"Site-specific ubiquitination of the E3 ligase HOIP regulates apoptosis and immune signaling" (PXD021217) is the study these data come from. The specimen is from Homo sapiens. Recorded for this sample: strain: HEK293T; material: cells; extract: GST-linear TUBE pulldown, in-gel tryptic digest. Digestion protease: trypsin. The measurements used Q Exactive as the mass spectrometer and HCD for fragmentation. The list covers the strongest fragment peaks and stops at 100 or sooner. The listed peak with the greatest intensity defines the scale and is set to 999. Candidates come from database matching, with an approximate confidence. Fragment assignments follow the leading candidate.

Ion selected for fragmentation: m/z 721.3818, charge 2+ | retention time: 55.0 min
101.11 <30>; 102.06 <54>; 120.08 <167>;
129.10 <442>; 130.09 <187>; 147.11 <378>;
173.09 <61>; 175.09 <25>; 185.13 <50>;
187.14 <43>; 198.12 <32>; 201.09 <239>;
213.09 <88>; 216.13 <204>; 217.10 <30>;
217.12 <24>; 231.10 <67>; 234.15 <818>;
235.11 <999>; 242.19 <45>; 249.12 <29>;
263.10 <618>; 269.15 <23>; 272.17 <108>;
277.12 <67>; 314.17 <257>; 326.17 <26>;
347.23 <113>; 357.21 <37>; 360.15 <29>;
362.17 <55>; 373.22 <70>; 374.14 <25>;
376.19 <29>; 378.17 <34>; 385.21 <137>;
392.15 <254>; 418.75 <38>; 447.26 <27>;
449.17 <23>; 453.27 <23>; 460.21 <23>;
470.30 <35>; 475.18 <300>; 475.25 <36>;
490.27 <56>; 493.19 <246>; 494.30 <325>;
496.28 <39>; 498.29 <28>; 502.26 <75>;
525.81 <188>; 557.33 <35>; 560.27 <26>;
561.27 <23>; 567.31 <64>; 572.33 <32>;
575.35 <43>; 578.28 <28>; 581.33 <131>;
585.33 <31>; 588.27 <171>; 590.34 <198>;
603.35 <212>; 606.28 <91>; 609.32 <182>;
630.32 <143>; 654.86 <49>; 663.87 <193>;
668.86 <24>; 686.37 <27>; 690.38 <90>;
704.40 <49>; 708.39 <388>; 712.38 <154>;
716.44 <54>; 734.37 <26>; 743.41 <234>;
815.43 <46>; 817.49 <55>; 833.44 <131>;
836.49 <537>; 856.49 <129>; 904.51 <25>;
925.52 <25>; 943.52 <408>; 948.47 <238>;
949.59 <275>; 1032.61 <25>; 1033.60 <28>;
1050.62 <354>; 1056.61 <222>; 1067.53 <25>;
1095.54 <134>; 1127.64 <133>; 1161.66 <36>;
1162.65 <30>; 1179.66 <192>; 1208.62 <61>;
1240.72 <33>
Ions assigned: 147.11 -> y1, 234.15 -> y2, 347.23 -> y3, 494.30 -> y4, 609.32 -> y5, 708.39 -> y6, 836.49 -> y7, 418.75 -> y7(2+), 1050.62 -> y9, 525.81 -> y9(2+), 1179.66 -> y10, 590.34 -> y10(2+), 663.87 -> y11(2+), 263.10 -> b2, 392.15 -> b3, 493.19 -> b4, 606.28 -> b5, 734.37 -> b6, 833.44 -> b7, 948.47 -> b8, 1095.54 -> b9, 1208.62 -> b10, 129.10 -> y1-18, 130.09 -> y1-17, 216.13 -> y2-18, 217.12 -> y2-17, 690.38 -> y6-18, 1032.61 -> y9-18, 1033.60 -> y9-17, 1161.66 -> y10-18, 581.33 -> y10-18(2+), 654.86 -> y11-18(2+), 374.14 -> b3-18, 475.18 -> b4-18, 588.27 -> b5-18, 815.43 -> b7-18, 235.11 -> a2, 578.28 -> a5, 712.38 -> parent-18(2+), 213.09 -> internal-ET-18, 231.10 -> internal-ET, 242.19 -> internal-LK, 249.12 -> internal-FE-28, 277.12 -> internal-FE, 360.15 -> internal-FET-18, 362.17 -> internal-VDF, 376.19 -> internal-DFL, 378.17 -> internal-FET, 475.25 -> internal-VDFL, 490.27 -> internal-KVDF, 101.11 -> imm K, 102.06 -> imm E, 120.08 -> imm F
Proposed sequence: DFETLKVDFLSK, probability 99%
Mods: none | Share of listed intensity explained: 71% | Bonds covered: 11 of 11 | Protein's organism: Schistosoma japonicum | Residues whose order the peaks leave open: none
Apparently also in the isolation window: AELALSLLQETPR, 2+, precursor 720.91. Ions: 201.09 -> b2, 272.17 -> y2, 314.17 -> b3, 373.22 -> y3, 385.21 -> b4, 498.29 -> b5, 502.26 -> y4, 630.32 -> y5, 743.41 -> y6, 856.49 -> y7, 943.52 -> y8, 1056.61 -> y9, 1127.64 -> y10